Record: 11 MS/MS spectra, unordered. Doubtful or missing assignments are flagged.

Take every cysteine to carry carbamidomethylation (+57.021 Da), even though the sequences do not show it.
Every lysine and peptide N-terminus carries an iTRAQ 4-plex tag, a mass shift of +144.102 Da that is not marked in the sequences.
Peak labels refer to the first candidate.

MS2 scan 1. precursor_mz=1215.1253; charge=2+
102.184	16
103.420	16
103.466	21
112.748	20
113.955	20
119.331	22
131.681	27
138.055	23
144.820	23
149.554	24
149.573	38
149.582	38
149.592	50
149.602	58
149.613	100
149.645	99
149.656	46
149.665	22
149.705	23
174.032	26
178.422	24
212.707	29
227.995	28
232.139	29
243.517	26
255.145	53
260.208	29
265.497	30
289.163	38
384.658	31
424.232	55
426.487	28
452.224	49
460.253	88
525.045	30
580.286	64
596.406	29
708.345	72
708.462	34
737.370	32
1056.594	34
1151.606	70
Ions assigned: {"y4": 460.253, "b1 +S": 232.139, "b2 +G": 289.163, "b3 +Y": 452.224, "b4 +Q": 580.286, "b5 +Q": 708.345, "y2-NH3": 255.145, "a3": 424.232}
Proposed sequence: SGYQQAASEHGLVVIAPDTSPR picked at isotope +2
Confidence: probable
Lower-ranked matches: none close
Order not shown by the fragments: A6-D18, T19-R22

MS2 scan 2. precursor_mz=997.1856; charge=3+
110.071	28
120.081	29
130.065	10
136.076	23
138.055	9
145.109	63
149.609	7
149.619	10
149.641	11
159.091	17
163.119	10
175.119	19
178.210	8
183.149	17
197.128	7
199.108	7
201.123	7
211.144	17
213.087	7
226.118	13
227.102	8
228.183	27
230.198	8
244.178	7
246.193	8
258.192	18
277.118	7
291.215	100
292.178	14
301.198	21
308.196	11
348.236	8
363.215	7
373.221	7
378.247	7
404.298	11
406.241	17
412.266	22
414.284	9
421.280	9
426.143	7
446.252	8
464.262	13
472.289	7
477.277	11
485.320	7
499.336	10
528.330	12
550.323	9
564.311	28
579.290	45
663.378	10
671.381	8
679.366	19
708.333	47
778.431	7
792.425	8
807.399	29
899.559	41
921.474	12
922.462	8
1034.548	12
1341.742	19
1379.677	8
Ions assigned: {"y1 +K": 291.215, "y2 +D": 406.241, "y3 +A": 477.277, "y4 +S": 564.311, "y5 +V": 663.378, "y6 +E": 792.425, "y7 +E": 921.474, "y8 +I": 1034.548, "y11 +PPI": 1341.742, "y11++": 671.381, "b1 +F": 292.178, "b2 +A": 363.215, "b3 +T": 464.262, "b4 +D": 579.290, "b5 +E": 708.333, "b6 +V": 807.399, "b3-H2O": 446.252, "int(PI-CO)": 183.149, "int(PI)": 211.144, "int(FE)": 277.118, "int(PPI)": 308.196, "int(PPII)": 421.280, "int(PPIIE)": 550.323, "int(PPIIEE)": 679.366, "immonium F": 120.081, "immonium Y": 136.076, "tag ion": 145.109}
Proposed sequence: FATDEVFEEYKPPIIEEVSADK picked at isotope +1
Confidence: confident
Lower-ranked matches: none close
Order not shown by the fragments: F7-K11, P12-I14

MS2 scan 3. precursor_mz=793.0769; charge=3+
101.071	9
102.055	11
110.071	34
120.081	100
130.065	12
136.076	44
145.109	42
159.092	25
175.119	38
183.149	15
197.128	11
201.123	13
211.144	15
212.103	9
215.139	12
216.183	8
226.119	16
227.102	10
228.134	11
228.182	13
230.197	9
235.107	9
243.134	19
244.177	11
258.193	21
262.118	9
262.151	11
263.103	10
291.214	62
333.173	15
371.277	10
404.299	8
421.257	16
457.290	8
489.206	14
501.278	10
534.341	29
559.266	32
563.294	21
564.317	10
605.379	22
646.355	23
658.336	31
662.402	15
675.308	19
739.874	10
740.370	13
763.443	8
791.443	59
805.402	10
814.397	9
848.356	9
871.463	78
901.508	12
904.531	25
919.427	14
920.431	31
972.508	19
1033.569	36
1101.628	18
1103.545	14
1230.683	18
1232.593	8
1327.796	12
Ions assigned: {"b2 +GM": 333.173, "b4 +PE": 559.266, "b5 +V": 658.336, "b6 +F": 805.402, "b7 +D": 920.431, "y2-H2O": 201.123, "immonium E": 102.055, "immonium F": 120.081, "tag ion": 145.109}
Proposed sequence: GMPEVFDFNFVTM[Oxidation]KPILS picked at isotope +1
Confidence: unlikely
Lower-ranked matches: GMPEVFDFN[Deamidated]FVTM[Oxidation]KPILS, unlikely
A deamidated peptide is hard to tell from a heavier isotope of the unmodified one.

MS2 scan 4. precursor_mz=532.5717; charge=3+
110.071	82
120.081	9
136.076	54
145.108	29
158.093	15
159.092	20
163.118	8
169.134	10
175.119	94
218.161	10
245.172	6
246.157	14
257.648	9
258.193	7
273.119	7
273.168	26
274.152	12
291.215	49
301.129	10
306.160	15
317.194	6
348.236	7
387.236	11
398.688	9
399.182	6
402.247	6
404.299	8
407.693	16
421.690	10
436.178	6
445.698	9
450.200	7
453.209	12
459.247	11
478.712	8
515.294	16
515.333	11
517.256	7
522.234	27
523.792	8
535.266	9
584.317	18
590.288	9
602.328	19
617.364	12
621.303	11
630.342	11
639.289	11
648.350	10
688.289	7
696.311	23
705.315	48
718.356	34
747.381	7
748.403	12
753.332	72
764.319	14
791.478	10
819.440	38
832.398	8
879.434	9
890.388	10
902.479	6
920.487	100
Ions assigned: {"y1 +R": 175.119, "y3 +YD": 453.209, "y4 +W": 639.289, "y5 +G": 696.311, "y6 +G": 753.332, "y7 +H": 890.388, "y7++": 445.698, "b1 +Q": 273.168, "b2 +W": 459.247, "b3 +M": 590.288, "b4 +D": 705.315, "b5++ +H": 421.690, "b6++ +G": 450.200, "b7++ +G": 478.712, "y1-NH3": 158.093, "y2-NH3": 273.119, "y3-NH3": 436.178, "b4-NH3": 688.289, "a1": 245.172, "int(GGW)": 301.129, "immonium H": 110.071, "immonium Y": 136.076, "immonium W": 159.092, "tag ion": 145.108}
Proposed sequence: QWMDHGGWYDR picked at isotope +1
Confidence: confident
Lower-ranked matches: none close
Order not shown by the fragments: Y9-D10

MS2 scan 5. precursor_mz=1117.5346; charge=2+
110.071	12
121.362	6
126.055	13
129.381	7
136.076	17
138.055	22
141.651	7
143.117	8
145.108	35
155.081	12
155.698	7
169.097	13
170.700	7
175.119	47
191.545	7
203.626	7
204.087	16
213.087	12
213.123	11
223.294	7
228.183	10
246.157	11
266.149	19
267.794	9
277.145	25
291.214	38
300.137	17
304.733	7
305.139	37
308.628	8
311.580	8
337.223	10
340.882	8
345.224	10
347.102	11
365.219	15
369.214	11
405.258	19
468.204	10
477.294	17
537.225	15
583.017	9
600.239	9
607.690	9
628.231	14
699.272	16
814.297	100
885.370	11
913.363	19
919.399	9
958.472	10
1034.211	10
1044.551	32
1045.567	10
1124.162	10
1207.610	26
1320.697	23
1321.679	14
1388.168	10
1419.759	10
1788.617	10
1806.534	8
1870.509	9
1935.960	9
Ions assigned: {"y1 +R": 175.119, "y10": 1044.551, "y11 +Y": 1207.610, "y12 +I": 1320.697, "y13 +V": 1419.759, "b1 +C": 305.139, "b2 +Y": 468.204, "b3 +C": 628.231, "b4 +A": 699.272, "b5 +D": 814.297, "b6 +V": 913.363, "a1": 277.145, "a3": 600.239, "a6": 885.370, "int(PMA)": 300.137, "int(CAD)": 347.102, "immonium Y": 136.076, "tag ion": 145.108}
Proposed sequence: CYCADVIYPMAVVATAER picked at isotope +1
Confidence: confident
Lower-ranked matches: none close
Order not shown by the fragments: P9-E17

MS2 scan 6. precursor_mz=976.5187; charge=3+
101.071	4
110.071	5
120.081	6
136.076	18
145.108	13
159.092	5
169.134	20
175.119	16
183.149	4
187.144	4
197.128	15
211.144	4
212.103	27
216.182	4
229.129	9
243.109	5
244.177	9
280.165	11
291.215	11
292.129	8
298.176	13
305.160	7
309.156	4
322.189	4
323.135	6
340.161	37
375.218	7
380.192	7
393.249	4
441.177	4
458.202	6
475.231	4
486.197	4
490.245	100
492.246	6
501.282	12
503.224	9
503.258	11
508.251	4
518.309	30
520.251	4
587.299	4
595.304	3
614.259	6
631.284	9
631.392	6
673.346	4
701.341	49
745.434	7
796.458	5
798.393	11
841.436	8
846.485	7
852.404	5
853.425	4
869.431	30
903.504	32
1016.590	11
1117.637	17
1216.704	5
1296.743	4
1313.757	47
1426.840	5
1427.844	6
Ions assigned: {"y1 +R": 175.119, "y2 +F": 322.189, "y4 +PV": 518.309, "y5 +I": 631.392, "y6 +N": 745.434, "y7 +T": 846.485, "y8 +G": 903.504, "y9 +L": 1016.590, "y10 +T": 1117.637, "y11 +V": 1216.704, "y12 +P": 1313.757, "y13 +L": 1426.840, "b1 +V": 244.177, "b2 +M": 375.218, "b3 +D": 490.245, "b4 +P": 587.299, "b5 +N": 701.341, "b6 +P": 798.393, "b7 +A": 869.431, "y2-NH3": 305.160, "y4-NH3": 501.282, "b7-NH3": 852.404, "a1": 216.182, "a5": 673.346, "a7": 841.436, "int(PV-CO)": 169.134, "int(LP-CO)": 183.149, "int(PV)": 197.128, "int(LP)": 211.144, "int(PN)": 212.103, "int(NQ)": 243.109, "int(PVT-H2O)": 280.165, "int(QY)": 292.129, "int(PVT)": 298.176, "int(PNP)": 309.156, "int(PNQ)": 340.161, "int(PNPA)": 380.192, "int(PNQY)": 503.224, "int(PAPNQ)": 508.251, "int(PNQYQ)": 631.284, "immonium Q": 101.071, "immonium F": 120.081, "immonium Y": 136.076, "tag ion": 145.108, "y13 13C": 1427.844}
Proposed sequence: VMDPNPAPNQYQLPVTLGTNIPVFR picked at isotope +2
Confidence: probable
Lower-ranked matches: none close
Order not shown by the fragments: P8-Q12, P22-V23

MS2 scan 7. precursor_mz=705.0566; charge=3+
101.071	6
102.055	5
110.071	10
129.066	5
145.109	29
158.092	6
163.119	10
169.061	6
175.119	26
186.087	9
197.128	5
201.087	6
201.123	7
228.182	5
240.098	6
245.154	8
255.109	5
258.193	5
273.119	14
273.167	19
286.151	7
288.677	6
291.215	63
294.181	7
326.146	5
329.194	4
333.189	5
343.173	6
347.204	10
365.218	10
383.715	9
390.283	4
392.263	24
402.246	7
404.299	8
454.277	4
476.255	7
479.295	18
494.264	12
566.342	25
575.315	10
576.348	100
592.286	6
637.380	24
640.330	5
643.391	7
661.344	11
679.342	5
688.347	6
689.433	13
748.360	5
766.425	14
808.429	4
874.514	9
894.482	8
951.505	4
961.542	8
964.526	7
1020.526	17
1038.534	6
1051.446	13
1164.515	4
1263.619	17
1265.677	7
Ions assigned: {"y1 +K": 291.215, "y2 +T": 392.263, "y3 +S": 479.295, "y4 +P": 576.348, "y4++": 288.677, "y5 +L": 689.433, "y7 +GQ": 874.514, "y8 +S": 961.542, "b1 +Q": 273.167, "b4 +PPV": 566.342, "b5 +A": 637.380, "b6 +E": 766.425, "b7 +Q": 894.482, "b8 +G": 951.505, "b9 +S": 1038.534, "b9-H2O": 1020.526, "int(QG-CO)": 158.092, "int(QG)": 186.087, "int(PV)": 197.128, "int(AE)": 201.087, "int(SL)": 201.123, "int(QGS-H2O)": 255.109, "int(QGS)": 273.119, "int(PPV)": 294.181, "int(PPVA)": 365.218, "int(PPVAE)": 494.264, "immonium Q": 101.071, "immonium E": 102.055, "tag ion": 145.109}
Proposed sequence: QPPVAEQGSLSGQLPSTK picked at isotope +1
Confidence: confident
Lower-ranked matches: none close
Order not shown by the fragments: P2-V4, G12-Q13

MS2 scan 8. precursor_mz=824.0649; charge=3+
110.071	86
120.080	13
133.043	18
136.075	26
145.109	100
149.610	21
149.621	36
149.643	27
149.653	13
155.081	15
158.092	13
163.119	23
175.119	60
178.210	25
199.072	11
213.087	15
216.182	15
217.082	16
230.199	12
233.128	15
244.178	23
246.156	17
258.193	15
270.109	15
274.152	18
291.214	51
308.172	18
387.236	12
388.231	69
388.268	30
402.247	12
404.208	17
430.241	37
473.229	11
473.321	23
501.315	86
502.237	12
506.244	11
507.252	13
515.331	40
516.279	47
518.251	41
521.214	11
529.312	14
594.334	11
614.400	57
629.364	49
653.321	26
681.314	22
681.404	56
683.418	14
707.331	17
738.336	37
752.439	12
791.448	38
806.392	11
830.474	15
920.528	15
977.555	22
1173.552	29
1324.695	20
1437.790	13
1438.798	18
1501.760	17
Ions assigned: {"y1 +R": 175.119, "y3 +VQ": 402.247, "y4 +L": 515.331, "y10": 1173.552, "b1 +E": 274.152, "b2 +I": 387.236, "b3 +E": 516.279, "b4 +L": 629.364, "y1-NH3": 158.092, "a1": 246.156, "immonium H": 110.071, "immonium C(cam)": 133.043, "tag ion": 145.109}
Proposed sequence: EIELLCQEHGQENDDLVQR picked at isotope +1
Confidence: probable
Lower-ranked matches: none close
Order not shown by the fragments: L5-H9, G10-D15, V17-Q18

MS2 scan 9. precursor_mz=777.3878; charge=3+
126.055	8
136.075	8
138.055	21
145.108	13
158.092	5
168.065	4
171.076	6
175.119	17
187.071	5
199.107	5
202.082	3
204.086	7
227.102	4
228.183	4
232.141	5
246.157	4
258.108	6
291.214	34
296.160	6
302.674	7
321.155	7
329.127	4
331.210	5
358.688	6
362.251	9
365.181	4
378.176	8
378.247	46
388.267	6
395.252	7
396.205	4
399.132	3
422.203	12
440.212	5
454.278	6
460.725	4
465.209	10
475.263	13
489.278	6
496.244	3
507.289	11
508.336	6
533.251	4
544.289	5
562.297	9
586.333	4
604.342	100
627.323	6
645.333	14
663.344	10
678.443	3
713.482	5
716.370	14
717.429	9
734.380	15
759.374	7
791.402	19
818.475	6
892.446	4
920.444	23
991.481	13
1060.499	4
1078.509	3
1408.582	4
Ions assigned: {"y1 +K": 291.214, "y2 +S": 378.247, "y3 +E": 507.289, "y4 +P": 604.342, "y4++": 302.674, "y5 +I": 717.429, "y6 +T": 818.475, "b1 +T": 246.157, "b3 +TQ": 475.263, "b4 +S": 562.297, "b5 +T": 663.344, "b6 +A": 734.380, "b7 +G": 791.402, "b8 +E": 920.444, "b9 +A": 991.481, "b10 +S": 1078.509, "y3-H2O": 489.278, "y4-H2O": 586.333, "b4-H2O": 544.289, "b5-H2O": 645.333, "b6-H2O": 716.370, "b10-H2O": 1060.499, "a8": 892.446, "int(GE)": 187.071, "int(PE-CO)": 199.107, "int(SN)": 202.082, "int(PE)": 227.102, "int(AGE)": 258.108, "tag ion": 145.108}
Proposed sequence: TTQSTAGEASTSNMTIPESK picked at isotope +1
Confidence: confident
Lower-ranked matches: none close
Order not shown by the fragments: T2-Q3, T11-M14

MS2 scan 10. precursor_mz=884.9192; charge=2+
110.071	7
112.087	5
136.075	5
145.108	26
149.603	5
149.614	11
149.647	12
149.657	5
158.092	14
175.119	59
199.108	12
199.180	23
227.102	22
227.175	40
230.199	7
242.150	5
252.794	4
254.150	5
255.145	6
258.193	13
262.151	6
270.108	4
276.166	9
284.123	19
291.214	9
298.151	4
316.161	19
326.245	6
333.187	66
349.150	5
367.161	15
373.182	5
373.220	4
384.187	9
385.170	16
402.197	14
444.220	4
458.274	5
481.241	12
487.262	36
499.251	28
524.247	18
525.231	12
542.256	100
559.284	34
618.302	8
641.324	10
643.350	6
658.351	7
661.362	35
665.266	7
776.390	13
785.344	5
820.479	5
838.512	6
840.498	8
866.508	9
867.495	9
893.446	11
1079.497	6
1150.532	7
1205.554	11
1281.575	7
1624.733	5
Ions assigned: {"y1 +R": 175.119, "y2 +S": 262.151, "y6": 661.362, "y7 +D": 776.390, "y10 +STD": 1079.497, "y11 +A": 1150.532, "y12 +M": 1281.575, "b1 +L": 258.193, "b3 +ND": 487.262, "b4 +M": 618.302, "y1-NH3": 158.092, "y3-NH3": 373.182, "y6-H2O": 643.350, "a1": 230.199, "immonium R-NH3": 112.087, "tag ion": 145.108}
Proposed sequence: LNDMASTDDGTLQSR picked at isotope +1
Confidence: confident
Lower-ranked matches: none close
Order not shown by the fragments: N2-D3, S6-D8, G10-Q13

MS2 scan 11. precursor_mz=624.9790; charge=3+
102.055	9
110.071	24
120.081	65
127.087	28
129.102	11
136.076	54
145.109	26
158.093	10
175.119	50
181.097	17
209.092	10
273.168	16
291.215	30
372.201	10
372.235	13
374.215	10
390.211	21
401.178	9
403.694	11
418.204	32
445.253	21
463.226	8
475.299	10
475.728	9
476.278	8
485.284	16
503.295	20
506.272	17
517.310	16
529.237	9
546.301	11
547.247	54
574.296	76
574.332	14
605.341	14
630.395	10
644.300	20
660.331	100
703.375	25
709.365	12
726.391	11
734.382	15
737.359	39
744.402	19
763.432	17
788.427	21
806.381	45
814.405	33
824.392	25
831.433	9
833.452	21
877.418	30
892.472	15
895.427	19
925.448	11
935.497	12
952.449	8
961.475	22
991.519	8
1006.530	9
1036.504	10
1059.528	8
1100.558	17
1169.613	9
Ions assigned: {"y1 +R": 175.119, "y4 +EGG": 418.204, "y5 +E": 547.247, "y6 +P": 644.300, "y1-NH3": 158.093, "y4-NH3": 401.178, "y5-H2O": 529.237, "b7-H2O++": 475.728, "immonium E": 102.055, "immonium H": 110.071, "immonium F": 120.081, "immonium Y": 136.076, "tag ion": 145.109}
Proposed sequence: SFYSTHTFIPEEGGR picked at isotope +1
Confidence: unlikely
Lower-ranked matches: none close

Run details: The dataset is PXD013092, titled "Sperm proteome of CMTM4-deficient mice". The biological material was derived from Mus musculus. The sample: material: sperm; itraq mix: Cmtm4 knockout and wild type. Digestion was done with trypsin. These spectra were measured on Q Exactive.